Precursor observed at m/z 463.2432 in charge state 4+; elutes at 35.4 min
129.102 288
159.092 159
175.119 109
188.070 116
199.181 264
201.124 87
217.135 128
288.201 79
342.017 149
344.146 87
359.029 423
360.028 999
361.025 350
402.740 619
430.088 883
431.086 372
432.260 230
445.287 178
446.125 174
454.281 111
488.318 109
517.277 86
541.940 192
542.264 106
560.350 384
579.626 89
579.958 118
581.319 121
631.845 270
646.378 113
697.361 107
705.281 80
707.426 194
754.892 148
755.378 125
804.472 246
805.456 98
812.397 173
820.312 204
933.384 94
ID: LLDDMTKNDPFKARVS
Estimated confidence: firm
Lower-ranked matches: -
Elemental formula: C80H132N22O26S; Matched intensity: 38%; Protein's organism: Homo sapiens; Precursor neutral mass: 1848.944 Da; Residues the ladder does not order: N8-D9, A13-S16
Assigned peaks: 432.260 y4, 560.350 y5, 707.426 y6, 804.472 y7, 402.740 y7^2, 517.277 y9^2, 581.319 y10^2, 631.845 y11^2, 697.361 y12^2, 754.892 y13^2, 812.397 y14^2, 541.940 y14^3, 579.626 y15^3, 199.181 a2, 344.146 LDD internal, 579.958 y15^3 isotope

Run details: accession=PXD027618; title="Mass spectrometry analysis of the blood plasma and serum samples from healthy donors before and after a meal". In terms of species, the sample is from Homo sapiens. Conditions of this sample: material: blood serum; clinical group: healthy; extract: endogenous peptides (below 10 kDa ultrafiltrate, C18 desalted). Undigested sample; no protease applied. What were the spectra measured on? Q Exactive HF.